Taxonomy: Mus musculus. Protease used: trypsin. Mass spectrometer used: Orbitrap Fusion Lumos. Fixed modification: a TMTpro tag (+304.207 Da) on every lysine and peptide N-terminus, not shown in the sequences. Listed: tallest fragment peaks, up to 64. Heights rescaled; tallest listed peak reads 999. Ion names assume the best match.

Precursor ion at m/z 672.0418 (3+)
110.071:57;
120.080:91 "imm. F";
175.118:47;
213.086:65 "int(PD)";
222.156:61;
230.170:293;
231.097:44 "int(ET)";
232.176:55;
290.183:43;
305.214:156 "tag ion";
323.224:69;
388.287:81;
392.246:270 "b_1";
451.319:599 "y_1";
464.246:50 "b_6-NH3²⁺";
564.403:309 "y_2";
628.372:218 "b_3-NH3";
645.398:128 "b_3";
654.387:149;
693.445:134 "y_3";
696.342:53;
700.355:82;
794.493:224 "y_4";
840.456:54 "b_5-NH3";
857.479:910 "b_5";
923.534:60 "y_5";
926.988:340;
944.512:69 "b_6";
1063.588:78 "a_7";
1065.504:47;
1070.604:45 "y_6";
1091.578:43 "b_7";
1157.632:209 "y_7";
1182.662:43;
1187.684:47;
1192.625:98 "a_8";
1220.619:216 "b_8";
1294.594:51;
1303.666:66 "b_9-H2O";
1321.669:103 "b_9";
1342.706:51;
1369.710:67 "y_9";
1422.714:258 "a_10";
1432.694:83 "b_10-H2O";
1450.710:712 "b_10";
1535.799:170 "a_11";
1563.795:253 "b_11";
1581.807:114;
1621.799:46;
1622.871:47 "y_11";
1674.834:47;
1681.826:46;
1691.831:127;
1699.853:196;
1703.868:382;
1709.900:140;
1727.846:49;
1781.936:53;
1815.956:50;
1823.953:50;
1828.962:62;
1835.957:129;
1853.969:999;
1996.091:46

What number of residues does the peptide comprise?
It has 12 residues.

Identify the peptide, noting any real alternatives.
SPRPDSFETEIK (0.99)

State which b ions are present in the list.
b1, b3, b5, b6, b7, b8, b9, b10 and b11.

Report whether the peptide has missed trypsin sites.
No missed cleavages.

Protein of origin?
Rab3 GTPase-activating protein non-catalytic subunit (Rab3gap2, Q8BMG7), residues 566 to 577.

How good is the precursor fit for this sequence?
m/z calculated: 672.0415. Resulting error: +0.4 ppm.